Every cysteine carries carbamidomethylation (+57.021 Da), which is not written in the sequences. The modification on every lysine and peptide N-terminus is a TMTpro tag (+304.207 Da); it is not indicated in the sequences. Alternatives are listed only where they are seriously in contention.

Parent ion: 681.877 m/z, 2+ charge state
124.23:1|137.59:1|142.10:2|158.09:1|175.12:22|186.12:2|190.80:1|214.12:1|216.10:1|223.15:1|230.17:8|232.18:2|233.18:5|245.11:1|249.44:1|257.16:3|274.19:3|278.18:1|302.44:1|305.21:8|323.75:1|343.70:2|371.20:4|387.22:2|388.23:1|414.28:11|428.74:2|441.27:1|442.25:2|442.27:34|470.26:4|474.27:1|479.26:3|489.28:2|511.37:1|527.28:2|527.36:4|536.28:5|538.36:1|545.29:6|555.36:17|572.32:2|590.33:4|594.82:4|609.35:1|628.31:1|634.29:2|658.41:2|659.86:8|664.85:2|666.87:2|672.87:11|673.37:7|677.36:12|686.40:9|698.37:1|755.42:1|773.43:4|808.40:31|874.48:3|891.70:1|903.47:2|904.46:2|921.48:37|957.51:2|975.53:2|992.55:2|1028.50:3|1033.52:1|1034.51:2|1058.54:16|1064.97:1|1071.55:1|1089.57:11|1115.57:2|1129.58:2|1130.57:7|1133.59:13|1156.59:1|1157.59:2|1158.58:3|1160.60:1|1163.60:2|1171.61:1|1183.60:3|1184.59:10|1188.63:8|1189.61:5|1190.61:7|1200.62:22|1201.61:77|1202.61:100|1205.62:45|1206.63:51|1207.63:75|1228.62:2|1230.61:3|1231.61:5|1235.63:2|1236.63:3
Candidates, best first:
- HIMSTTNVR - 99%
Mods: only the fixed ones
Chemical formula: C51[13C]7H100N16[15N]2O17S
Share of listed intensity explained: 35%
Bonds covered: 8 of 8
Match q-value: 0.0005
Species: Mus musculus
Neutral mass: 1361.739 Da
Peak labels:
  158.09 y1-NH3
  175.12 y1
  257.16 y2-NH3
  274.19 y2
  305.21 whole tag
  371.20 y3-NH3
  387.22 b4(2+)
  388.23 y3
  414.28 a1
  428.74 b5-H2O(2+)
  442.27 b1
  479.26 b6-H2O(2+)
  489.28 y4
  527.36 a2
  536.28 b7-H2O(2+)
  545.29 b7(2+)
  555.36 b2
  572.32 y5-H2O
  590.33 y5
  594.82 b8(2+)
  658.41 a3
  672.87 prec-H2O(2+)
  673.37 prec-NH3(2+)
  677.36 y6
  686.40 b3
  755.42 b4-H2O
  773.43 b4
  808.40 y7
  874.48 b5
  903.47 y8-H2O
  904.46 y8-NH3
  921.48 y8
  957.51 b6-H2O
  975.53 b6
  1071.55 b7-H2O
  1089.57 b7
  1171.61 b8-NH3
  1188.63 b8

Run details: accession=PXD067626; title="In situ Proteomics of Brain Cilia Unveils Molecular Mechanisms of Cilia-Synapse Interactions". Source organism: Mus musculus. Experimental condition: extract: streptavidin-enriched biotinylated proteins; fraction: fraction 8. The protease here was trypsin. The fragmentation method was HCD.